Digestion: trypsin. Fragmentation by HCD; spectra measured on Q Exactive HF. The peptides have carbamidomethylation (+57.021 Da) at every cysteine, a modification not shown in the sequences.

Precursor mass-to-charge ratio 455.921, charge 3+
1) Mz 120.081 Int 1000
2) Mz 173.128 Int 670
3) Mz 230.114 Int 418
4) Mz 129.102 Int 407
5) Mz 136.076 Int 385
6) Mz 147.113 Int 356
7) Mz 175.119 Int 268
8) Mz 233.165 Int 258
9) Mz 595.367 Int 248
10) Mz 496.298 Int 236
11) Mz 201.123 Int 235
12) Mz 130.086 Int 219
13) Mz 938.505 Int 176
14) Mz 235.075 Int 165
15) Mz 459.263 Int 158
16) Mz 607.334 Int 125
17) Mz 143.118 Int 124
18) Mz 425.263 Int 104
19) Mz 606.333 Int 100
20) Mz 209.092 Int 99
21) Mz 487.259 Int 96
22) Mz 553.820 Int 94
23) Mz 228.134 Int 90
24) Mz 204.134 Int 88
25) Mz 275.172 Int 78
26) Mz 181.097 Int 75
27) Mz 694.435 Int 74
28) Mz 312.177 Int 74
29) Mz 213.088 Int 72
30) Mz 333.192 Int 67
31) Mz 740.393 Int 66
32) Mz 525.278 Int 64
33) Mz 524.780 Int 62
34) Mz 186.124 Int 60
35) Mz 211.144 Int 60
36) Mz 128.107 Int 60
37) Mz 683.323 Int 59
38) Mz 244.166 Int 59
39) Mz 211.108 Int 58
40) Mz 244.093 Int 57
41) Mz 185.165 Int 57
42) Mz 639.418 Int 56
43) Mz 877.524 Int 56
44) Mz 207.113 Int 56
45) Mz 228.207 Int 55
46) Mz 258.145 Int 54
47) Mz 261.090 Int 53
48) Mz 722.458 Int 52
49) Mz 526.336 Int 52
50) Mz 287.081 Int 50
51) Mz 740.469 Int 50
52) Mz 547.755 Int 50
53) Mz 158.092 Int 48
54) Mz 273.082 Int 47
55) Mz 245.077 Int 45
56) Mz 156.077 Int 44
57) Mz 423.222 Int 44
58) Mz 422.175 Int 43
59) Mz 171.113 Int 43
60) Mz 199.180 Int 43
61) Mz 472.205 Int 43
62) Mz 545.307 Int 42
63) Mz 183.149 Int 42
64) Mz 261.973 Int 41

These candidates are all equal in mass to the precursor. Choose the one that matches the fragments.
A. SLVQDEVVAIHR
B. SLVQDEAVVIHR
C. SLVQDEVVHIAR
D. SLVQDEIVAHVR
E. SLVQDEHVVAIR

(A)
Counting the matched b and y ions gives 8 for A, 6 for B, 6 for C, 4 for D and 4 for E.

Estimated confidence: confident
Fragment assignments:
175.12,y1 +R
312.18,y2 +H
425.26,y3 +I
496.30,y4 +A
595.37,y5 +V
694.44,y6 +V
938.51,y8 +DE
201.12,b2 +SL
158.09,y1-NH3
524.78,y9-H2O²⁺
173.13,a2
472.21,internal VQDE
525.28,y9-H2O²⁺ 13C